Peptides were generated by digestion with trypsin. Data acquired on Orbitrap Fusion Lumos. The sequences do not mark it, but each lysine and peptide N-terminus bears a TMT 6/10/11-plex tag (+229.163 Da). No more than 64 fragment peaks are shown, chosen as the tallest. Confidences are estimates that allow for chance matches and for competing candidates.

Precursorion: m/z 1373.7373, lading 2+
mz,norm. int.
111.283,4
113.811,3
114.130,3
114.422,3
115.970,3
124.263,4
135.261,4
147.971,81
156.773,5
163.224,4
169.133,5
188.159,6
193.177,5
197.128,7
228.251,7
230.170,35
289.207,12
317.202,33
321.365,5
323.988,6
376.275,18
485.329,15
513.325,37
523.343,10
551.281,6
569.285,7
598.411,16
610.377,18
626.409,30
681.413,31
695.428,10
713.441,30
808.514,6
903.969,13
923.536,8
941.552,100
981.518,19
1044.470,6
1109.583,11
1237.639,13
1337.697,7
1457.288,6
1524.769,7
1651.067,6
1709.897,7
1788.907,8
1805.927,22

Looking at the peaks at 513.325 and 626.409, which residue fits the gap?
The gap comes to 113.084. The residue that fits is leucine or isoleucine (L/I), residue mass 113.084.

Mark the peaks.
376.275 is y1 +K | 523.343 is y2 +F | 610.377 is y3 +S | 681.413 is y4 +A | 981.518 is y7 +GQD | 1109.583 is y8 +Q | 1237.639 is y9 +Q | 1524.769 is y12 +STV | 1805.927 is y15 +PPS | 317.202 is b1 +S | 513.325 is b3 +PV | 626.409 is b4 +I | 713.441 is b5 +S | 941.552 is b7 +ID | 1788.907 is y15-NH3 | 695.428 is b5-H2O | 808.514 is b6-H2O | 923.536 is b7-H2O | 289.207 is a1 | 485.329 is a3 | 598.411 is a4 | 169.133 is internal PV-CO | 197.128 is internal PV | 230.170 is tag ion

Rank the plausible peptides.
1. SPVISIDPPSSTVQQGQDASFK	99%

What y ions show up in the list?
y1, y2, y3, y4, y7, y8, y9, y12 and y15.

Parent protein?
Basement membrane-specific heparan sulfate proteoglycan core protein (HSPG2, A0A8C0RAX9), residues 2973 to 2994 (other genes whose proteins hold it: 2).